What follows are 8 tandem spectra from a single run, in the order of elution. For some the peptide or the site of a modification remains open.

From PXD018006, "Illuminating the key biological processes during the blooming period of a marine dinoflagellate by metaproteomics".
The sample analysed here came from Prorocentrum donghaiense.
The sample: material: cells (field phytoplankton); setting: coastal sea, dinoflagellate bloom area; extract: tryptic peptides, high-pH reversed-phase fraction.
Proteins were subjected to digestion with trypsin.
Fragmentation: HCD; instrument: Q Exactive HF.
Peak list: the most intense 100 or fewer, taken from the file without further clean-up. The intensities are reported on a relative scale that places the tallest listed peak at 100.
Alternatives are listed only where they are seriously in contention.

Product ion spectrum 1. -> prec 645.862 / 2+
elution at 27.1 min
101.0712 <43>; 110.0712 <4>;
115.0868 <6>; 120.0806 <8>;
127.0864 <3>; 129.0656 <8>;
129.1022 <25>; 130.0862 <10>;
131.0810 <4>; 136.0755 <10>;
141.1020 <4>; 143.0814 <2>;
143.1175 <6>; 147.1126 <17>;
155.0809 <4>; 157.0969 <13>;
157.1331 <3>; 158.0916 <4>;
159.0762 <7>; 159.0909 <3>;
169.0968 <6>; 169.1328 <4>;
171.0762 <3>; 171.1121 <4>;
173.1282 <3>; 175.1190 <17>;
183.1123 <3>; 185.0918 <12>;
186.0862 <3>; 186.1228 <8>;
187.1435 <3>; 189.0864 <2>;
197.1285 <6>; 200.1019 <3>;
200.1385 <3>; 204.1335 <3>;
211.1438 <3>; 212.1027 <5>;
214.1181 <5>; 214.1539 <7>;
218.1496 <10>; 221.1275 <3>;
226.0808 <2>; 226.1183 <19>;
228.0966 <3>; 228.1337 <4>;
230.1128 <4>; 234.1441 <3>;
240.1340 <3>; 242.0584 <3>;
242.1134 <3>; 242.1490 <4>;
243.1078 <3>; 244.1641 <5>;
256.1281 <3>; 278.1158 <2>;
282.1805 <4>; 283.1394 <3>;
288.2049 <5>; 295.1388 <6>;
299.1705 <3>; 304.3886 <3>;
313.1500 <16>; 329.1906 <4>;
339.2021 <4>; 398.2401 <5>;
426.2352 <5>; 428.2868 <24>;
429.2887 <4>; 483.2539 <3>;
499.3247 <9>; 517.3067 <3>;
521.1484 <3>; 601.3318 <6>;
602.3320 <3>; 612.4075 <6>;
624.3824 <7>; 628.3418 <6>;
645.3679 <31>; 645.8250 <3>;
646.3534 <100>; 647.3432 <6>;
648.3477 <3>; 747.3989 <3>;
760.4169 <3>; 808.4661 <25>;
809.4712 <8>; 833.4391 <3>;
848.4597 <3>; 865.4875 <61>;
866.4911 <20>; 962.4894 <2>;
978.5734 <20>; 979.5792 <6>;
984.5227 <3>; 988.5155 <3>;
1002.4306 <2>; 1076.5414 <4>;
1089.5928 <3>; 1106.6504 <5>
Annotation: -
Putative IDs: unknown
Precursor neutral mass: 1289.709 Da

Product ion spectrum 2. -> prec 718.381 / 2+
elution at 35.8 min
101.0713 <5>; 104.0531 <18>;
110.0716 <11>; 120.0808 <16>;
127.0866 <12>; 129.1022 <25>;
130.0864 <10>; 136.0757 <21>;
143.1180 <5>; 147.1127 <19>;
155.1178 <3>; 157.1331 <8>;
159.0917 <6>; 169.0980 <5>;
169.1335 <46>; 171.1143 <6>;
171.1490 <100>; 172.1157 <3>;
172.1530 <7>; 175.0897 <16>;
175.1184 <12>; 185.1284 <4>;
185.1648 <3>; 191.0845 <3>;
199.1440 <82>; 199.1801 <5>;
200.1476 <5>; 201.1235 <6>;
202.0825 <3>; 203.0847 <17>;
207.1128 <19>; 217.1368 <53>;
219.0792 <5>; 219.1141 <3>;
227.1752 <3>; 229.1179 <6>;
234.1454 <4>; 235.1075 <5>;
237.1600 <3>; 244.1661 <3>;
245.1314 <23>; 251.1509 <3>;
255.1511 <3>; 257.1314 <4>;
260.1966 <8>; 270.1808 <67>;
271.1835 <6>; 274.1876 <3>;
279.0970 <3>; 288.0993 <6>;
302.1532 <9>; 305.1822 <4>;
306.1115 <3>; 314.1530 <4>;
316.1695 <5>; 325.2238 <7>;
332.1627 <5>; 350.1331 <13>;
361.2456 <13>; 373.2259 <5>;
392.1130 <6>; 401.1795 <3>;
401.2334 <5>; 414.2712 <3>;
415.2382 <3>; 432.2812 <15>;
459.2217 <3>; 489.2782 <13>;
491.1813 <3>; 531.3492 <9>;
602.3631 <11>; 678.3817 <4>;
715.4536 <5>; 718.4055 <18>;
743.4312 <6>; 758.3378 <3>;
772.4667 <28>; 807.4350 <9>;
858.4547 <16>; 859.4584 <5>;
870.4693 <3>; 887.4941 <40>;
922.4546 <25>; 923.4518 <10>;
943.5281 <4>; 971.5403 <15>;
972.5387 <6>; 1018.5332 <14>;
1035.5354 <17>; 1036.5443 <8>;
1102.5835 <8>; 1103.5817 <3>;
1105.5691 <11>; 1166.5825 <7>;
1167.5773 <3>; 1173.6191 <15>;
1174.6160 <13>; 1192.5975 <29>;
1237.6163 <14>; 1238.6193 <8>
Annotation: y1 +K (147.11); y2 +L (260.20); y3 +T (361.25); y6 +MVS (678.38); y7 +E (807.44); y8 +D (922.45); y9 +I (1035.54); y10 +M (1166.58); b3 +VIG (270.18); y1-H2O (129.10); y1-NH3 (130.09); a2 (185.16); M immonium (104.05); b3 isotope (271.18); y8 isotope (923.45); y9 isotope (1036.54); y10 isotope (1167.58)
Putative IDs:
1. VIGMIDEMVSTLK: 95%
Modifications: none
Precursor neutral mass: 1434.747 Da

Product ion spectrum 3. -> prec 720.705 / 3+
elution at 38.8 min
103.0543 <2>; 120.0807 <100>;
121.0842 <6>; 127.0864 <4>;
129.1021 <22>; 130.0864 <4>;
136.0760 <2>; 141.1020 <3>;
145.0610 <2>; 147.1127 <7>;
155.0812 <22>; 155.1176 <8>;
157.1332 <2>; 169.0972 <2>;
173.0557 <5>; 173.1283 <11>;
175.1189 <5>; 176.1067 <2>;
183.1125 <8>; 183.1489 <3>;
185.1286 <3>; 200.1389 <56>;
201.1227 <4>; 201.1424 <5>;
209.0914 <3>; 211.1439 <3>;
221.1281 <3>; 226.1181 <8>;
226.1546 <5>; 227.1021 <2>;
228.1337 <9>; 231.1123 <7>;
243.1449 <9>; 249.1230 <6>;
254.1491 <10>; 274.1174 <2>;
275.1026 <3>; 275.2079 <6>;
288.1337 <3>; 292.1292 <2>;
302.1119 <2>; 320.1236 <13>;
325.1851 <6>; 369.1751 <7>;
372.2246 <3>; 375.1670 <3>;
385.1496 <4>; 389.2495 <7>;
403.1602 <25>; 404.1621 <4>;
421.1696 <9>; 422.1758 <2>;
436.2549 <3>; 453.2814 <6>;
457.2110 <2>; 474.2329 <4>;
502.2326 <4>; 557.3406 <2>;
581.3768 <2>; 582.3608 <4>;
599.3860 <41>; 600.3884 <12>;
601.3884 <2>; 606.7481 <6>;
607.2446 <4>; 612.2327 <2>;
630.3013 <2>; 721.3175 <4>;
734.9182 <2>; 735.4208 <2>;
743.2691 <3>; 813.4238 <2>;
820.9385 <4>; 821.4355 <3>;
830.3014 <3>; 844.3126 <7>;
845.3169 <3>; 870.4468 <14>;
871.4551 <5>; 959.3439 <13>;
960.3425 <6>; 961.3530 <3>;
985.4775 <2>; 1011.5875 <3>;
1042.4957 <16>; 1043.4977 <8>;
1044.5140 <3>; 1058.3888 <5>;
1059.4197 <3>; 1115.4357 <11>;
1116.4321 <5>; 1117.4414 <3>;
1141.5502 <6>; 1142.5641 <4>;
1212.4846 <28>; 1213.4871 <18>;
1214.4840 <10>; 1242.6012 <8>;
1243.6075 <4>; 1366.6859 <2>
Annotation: y1 +K (147.11); y2 +K (275.21); y3 +N (389.25); y5 +PL (599.39); y9 (1011.59); y13^2 (734.92); y15^2 +GD (820.94); b2 +DG (173.06); b3 +F (320.12); b4 +T (421.17); y1-H2O (129.10); y1-NH3 (130.09); y3-NH3 (372.22); y5-NH3 (582.36); b3-H2O (302.11); b4-H2O (403.16); b5-H2O (502.23); a2 (145.06); a3 (292.13); int PLN (325.19); int PLNK (453.28); F immonium (120.08); F immonium isotope (121.08); b4-H2O isotope (404.16); b4 isotope (422.18); y5 isotope (600.39); y5 2nd isotope (601.39); y13^2 isotope (735.42); y15^2 isotope (821.44)
Putative IDs:
1. DGFTVGDGPFRPLSDPLNKK: 99%
Modifications: none
Precursor neutral mass: 2159.093 Da

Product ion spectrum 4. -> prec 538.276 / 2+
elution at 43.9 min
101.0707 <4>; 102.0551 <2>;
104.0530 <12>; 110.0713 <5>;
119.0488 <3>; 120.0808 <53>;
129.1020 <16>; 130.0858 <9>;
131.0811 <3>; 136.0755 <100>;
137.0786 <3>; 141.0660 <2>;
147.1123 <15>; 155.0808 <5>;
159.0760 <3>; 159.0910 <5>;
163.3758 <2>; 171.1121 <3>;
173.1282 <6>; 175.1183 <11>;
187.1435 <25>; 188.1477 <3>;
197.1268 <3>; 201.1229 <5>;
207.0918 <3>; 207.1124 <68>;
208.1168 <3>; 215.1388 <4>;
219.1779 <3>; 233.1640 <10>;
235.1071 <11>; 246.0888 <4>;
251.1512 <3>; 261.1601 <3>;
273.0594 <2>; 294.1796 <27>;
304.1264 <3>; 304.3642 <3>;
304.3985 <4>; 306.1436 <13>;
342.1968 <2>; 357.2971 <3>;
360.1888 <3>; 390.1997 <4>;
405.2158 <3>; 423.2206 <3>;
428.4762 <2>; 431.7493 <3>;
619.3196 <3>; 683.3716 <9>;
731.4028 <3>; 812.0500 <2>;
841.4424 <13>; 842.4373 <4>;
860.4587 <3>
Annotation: -
Putative IDs: unknown
Precursor neutral mass: 1074.537 Da

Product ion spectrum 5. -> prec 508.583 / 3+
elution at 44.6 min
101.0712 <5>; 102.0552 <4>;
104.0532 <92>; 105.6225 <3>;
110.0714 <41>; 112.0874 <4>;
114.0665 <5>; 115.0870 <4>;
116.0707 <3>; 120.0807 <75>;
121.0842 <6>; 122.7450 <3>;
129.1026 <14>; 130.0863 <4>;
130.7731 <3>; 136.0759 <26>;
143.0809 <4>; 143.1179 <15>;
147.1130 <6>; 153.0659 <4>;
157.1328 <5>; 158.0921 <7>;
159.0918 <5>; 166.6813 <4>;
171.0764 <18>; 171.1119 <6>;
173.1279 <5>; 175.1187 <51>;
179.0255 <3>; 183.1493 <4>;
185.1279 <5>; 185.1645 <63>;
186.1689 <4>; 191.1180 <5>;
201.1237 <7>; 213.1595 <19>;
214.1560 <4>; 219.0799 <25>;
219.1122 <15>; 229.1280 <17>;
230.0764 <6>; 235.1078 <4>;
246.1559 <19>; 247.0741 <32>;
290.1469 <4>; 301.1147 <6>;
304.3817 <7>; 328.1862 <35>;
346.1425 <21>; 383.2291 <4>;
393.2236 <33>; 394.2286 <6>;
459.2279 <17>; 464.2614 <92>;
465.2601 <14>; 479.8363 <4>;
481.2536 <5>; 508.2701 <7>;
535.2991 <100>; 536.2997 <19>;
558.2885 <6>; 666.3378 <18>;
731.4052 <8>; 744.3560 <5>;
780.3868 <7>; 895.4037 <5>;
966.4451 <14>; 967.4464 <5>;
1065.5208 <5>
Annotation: y1 +R (175.12); y2 +A (246.16); y3 +F (393.22); y4 +A (464.26); y5 +A (535.30); y6 +M (666.34); y7 +N (780.39); y8 +D (895.40); y9 +A (966.45); y10 +V (1065.52); b2 +LV (213.16); b3 +D (328.19); b4 +M (459.23); b7 +VAD (744.36); y1-NH3 (158.09); y2-NH3 (229.13); a2 (185.16); int AA-CO (115.09); int AA (143.08); int VA-CO (143.12); int VA (171.11); int AF-CO (191.12); int DM-CO (219.08); int AF (219.11); int DN (230.08); int DM (247.07); int AAF (290.15); int ADN (301.11); int VDM (346.14); M immonium (104.05); R-NH3 immonium (112.09); F immonium (120.08); F immonium isotope (121.08); a2 isotope (186.17); y3 isotope (394.23); y4 isotope (465.26); y5 isotope (536.30); y9 isotope (967.45)
Putative IDs:
1. LVDMVADNMAAFAR: 99%
Modifications: none
Precursor neutral mass: 1522.727 Da

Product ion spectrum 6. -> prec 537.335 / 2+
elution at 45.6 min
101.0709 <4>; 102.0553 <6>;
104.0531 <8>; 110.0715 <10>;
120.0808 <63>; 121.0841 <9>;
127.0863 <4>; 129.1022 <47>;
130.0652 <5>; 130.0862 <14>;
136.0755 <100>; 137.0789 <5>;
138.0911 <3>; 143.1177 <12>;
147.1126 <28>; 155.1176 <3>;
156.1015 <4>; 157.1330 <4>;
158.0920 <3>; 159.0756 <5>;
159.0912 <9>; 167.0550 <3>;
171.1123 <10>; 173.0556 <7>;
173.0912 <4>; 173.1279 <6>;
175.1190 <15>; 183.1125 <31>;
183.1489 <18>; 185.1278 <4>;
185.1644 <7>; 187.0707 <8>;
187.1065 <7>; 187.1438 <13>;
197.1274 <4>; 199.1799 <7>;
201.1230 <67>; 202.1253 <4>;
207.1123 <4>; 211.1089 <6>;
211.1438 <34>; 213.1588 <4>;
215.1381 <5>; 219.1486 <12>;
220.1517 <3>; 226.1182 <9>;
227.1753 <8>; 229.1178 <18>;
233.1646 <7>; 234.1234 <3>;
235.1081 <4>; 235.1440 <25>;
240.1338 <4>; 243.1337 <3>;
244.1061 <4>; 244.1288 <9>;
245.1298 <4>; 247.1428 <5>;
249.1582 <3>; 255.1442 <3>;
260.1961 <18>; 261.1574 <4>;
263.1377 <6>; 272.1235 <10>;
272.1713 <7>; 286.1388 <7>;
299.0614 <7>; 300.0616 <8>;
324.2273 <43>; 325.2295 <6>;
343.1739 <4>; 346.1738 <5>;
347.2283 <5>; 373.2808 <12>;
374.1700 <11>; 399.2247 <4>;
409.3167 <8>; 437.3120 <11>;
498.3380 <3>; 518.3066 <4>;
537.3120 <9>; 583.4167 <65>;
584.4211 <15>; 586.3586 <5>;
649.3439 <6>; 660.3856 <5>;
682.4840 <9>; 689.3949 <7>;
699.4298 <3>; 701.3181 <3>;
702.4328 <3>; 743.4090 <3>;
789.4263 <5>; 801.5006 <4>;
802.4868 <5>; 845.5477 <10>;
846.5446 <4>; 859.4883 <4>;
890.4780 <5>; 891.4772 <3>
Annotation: y1 +K (147.11); y2 +I (260.20); y3 +L (373.28); y5 +PL (583.42); y6 +V (682.48); y7 +Y (845.55); b2 +EV (229.12); y1-H2O (129.10); y1-NH3 (130.09); b2-H2O (211.11); b3-H2O (374.17); a1 (102.06); a2 (201.12); int PLL (324.23); int PLLI (437.31); Y immonium (136.08); Y immonium isotope (137.08); a2 isotope (202.13); int PLL isotope (325.23); y5 isotope (584.42); y7 isotope (846.54)
Putative IDs:
1. EVYVPLLIK: 98%
Modifications: none
Precursor neutral mass: 1072.655 Da

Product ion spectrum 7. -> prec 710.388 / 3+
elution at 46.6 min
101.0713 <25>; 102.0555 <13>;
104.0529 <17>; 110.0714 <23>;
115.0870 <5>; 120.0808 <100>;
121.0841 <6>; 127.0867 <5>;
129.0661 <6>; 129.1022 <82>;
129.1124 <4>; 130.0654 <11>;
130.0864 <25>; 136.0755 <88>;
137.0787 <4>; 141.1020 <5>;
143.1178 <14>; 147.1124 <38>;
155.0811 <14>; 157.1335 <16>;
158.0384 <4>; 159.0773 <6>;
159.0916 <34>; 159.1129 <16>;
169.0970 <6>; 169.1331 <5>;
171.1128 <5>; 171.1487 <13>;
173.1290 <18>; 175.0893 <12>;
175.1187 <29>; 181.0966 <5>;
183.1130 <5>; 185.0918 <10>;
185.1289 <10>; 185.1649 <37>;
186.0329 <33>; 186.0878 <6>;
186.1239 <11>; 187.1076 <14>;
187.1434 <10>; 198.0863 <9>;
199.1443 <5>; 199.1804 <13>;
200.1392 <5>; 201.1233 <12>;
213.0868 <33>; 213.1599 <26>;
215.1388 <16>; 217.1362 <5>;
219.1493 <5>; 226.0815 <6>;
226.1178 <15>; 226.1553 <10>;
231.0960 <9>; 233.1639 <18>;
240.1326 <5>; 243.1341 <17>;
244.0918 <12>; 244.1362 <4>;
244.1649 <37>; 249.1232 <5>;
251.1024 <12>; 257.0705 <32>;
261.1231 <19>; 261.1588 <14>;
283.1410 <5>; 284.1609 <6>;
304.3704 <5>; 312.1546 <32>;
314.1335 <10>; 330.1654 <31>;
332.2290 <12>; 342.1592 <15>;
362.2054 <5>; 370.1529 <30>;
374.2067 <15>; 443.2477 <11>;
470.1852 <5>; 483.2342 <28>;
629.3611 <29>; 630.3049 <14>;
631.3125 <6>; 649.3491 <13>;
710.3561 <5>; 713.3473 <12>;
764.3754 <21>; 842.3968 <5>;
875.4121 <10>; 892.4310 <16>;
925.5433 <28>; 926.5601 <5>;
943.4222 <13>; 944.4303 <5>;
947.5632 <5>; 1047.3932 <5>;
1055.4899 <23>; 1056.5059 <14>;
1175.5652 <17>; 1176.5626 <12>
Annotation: -
Putative IDs: unassigned
Precursor neutral mass: 2128.142 Da

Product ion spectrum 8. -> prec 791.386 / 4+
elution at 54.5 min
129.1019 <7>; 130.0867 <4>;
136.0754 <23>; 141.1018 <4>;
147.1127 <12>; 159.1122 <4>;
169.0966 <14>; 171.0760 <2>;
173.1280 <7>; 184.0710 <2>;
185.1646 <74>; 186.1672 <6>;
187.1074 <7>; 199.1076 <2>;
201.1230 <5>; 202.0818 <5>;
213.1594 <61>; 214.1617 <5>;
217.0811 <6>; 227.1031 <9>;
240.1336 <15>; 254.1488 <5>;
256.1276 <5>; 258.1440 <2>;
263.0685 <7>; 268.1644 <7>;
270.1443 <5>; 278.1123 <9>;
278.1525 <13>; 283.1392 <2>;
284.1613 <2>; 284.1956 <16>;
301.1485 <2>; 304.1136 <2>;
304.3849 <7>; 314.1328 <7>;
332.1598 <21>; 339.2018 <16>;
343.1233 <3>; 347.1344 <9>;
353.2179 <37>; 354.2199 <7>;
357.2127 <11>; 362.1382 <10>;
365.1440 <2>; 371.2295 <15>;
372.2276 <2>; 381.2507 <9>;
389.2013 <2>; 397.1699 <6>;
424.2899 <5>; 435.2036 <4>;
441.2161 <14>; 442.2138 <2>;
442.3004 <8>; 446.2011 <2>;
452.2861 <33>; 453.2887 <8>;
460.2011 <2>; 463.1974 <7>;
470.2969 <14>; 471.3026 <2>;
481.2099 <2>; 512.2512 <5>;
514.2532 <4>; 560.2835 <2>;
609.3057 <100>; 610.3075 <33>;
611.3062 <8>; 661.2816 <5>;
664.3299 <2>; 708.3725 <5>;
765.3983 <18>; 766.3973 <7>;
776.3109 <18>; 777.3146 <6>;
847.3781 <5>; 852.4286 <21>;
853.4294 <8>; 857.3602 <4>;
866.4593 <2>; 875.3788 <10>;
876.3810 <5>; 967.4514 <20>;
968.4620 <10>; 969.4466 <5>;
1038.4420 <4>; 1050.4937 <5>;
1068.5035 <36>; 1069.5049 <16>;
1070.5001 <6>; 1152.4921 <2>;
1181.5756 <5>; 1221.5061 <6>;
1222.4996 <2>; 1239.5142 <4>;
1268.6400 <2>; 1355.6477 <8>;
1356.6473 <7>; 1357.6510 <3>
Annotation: y1 +K (147.11); y2 +M (278.15); y3 +Y (441.22); y4 +A (512.25); y5 +P (609.31); y6 +V (708.37); y7 +G (765.40); y8 +S (852.43); y9 +D (967.45); y10 +T (1068.50); y11 +I (1181.58); y13 +SS (1355.65); b2 +VI (213.16); b3 +A (284.20); b4 +S (371.23); b5 +V (470.30); y1-H2O (129.10); y1-NH3 (130.09); y10-H2O (1050.49); b4-H2O (353.22); b5-H2O (452.29); b9-H2O (866.46); a2 (185.16); a5 (442.30); int PA-CO (141.10); int SV-CO (159.11); int PA (169.10); int TV-CO (173.13); int NS-H2O (184.07); int SV (187.11); int PE-CO (199.11); int TV (201.12); int NS (202.08); int ES (217.08); int PE (227.10); int ASV-H2O (240.13); int GVP (254.15); int ASV (258.14); int M[Oxidation]D (263.07); int VPA (268.16); int YN (278.11); int NSV-H2O (283.14); int SVP (284.16); int NSV (301.15); int TDS (304.11); int PES (314.13); int PAY (332.16); int YNS-H2O (347.13); int VM[Oxidation]D (362.14); int YNS (365.14); int SSIT (389.20); int PAYM (463.20); int PESTV (514.25); int PESTVM[Oxidation] (661.28); Y immonium (136.08); a2 isotope (186.17); b2 isotope (214.16); b4-H2O isotope (354.22); b5-H2O isotope (453.29); b5 isotope (471.30); y5 isotope (610.31); y5 2nd isotope (611.31); y7 isotope (766.40); y8 isotope (853.43); y9 isotope (968.46); y10 isotope (1069.50); y10 2nd isotope (1070.50); y13 isotope (1356.65); y13 2nd isotope (1357.65)
Putative IDs:
1. VIASVPESTVM[Oxidation]DVYNSVSSITDSGVPAYMK: 99%
Modifications: oxidation on M11
Precursor neutral mass: 3161.515 Da